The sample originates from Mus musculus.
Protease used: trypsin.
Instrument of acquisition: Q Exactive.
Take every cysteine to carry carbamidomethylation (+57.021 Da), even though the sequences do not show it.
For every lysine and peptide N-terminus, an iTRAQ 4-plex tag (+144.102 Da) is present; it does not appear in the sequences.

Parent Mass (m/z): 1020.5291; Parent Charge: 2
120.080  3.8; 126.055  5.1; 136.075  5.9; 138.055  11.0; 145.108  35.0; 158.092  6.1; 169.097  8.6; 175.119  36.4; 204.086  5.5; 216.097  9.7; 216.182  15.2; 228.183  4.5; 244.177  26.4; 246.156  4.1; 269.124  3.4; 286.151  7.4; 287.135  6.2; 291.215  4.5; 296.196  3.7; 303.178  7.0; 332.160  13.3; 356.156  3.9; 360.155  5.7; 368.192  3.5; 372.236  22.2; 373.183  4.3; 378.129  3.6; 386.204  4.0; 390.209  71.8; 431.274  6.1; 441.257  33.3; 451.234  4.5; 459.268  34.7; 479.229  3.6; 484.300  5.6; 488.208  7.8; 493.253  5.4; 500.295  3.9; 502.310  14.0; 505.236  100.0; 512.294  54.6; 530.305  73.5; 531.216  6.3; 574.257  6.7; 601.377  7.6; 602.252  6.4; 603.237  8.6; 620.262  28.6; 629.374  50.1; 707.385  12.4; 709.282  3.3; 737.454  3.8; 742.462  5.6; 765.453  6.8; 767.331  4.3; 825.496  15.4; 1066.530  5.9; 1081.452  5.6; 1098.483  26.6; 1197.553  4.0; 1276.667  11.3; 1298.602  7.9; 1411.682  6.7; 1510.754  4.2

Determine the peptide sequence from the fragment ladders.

The precursor m/z of 1020.5291 at charge 2+ translates to a neutral mass of 2039.044 Da.

y ladder (C-terminus first), start = water + proton (19.018):
y1 175.119: +156.101 = R
y2 303.178: +128.059 = Q
y3 390.209: +87.031 = S
y4 505.236: +115.027 = D
y5 620.262: +115.026 = possibly D
y6 767.331: +147.069 = F
y 1098.483: +331.152 = a gap (residues unknown)
y 1197.553: +99.070 = V
y 1298.602: +101.049 = T
y 1411.682: +113.080 = L/I
y 1510.754: +99.072 = V
Remainder from the last y ion to MH+: 529.30 = a gap (residues unknown)

Reading from the N-terminal end, the b series starts at a proton (1.007):
b1 244.177: +243.170 = V with the terminal +144.10
b2 372.236: +128.059 = Q
b3 459.268: +87.032 = S
b4 530.305: +71.037 = A
b5 629.374: +99.069 = V
b6 742.462: +113.088 = L/I

Partial sequence: VQSAVLTV<331.152>F<115.026>DSQR. Any L could be I.

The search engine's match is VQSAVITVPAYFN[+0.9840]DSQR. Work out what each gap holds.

The gap of 331.152 is PAY, calculated 331.153.
The gap of 115.026 is N[+0.9840], calculated 115.027.
Total: 2039.045 Da calculated, 2039.044 Da from the precursor.

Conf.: near certain, 99%
Peak annotations:
175.119: y(1)
303.178: y(2)
390.209: y(3)
505.236: y(4)
620.262: y(5)
767.331: y(6)
1098.483: y(9)
1197.553: y(10)
1298.602: y(11)
1411.682: y(12)
1510.754: y(13)
244.177: b(1)
372.236: b(2)
459.268: b(3)
530.305: b(4)
629.374: b(5)
742.462: b(6)
158.092: y(1)-NH3
286.151: y(2)-NH3
373.183: y(3)-NH3
488.208: y(4)-NH3
602.252: y(5)-H2O
603.237: y(5)-NH3
1081.452: y(9)-NH3
441.257: b(3)-H2O
512.294: b(4)-H2O
825.496: b(7)-H2O
216.182: a(1)
431.274: a(3)
502.310: a(4)
601.377: a(5)
169.097: PA internal
216.097: QS internal
269.124: QSA-H2O internal
287.135: QSA internal
332.160: PAY internal
378.129: FN[+0.9840]D internal
386.204: QSAV internal
479.229: PAYF internal
709.282: PAYFN[+0.9840]D internal
120.080: immonium F
136.075: immonium Y
145.108: intact tag